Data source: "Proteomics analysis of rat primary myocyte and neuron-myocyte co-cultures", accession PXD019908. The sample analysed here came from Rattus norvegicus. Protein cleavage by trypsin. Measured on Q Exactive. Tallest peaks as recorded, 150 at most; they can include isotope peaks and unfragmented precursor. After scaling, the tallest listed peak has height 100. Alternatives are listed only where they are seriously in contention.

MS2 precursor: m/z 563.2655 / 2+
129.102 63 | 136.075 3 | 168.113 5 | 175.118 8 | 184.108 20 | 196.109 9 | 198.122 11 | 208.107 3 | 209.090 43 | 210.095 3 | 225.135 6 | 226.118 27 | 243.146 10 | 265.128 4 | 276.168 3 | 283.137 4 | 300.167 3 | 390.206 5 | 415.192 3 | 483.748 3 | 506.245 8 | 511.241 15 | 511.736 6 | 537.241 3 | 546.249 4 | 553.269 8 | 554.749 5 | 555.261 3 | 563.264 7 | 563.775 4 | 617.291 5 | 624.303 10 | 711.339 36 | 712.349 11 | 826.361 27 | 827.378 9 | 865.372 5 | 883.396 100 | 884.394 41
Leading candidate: NKGDSAYNTR - very high
Formula: C45H72N16O18 | Calculated monoisotopic mass: 1124.5210 Da | Explained intensity: 61% | Backbone bonds with an ion: 9 of 9 | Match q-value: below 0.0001 | Source protein: Integrin alpha-1 (Itga1, P18614) | Measured neutral mass: 1124.516 Da
Annotation: y8 = 883.396, y8 13C = 884.394, y6 = 711.339, b2-NH3 = 226.118, y7 = 826.361, y6 13C = 712.349, y5 = 624.303, b2 = 243.146, y4 = 553.269, y9++ = 506.245, y1 = 175.118, p++ = 563.264, b2-H2O = 225.135, p-NH3++ = 554.749, y8-H2O = 865.372, y3 = 390.206, b3-NH3 = 283.137, b6-H2O = 555.261, immonium Y = 136.075, b4 = 415.192, y2 = 276.168, b3 = 300.167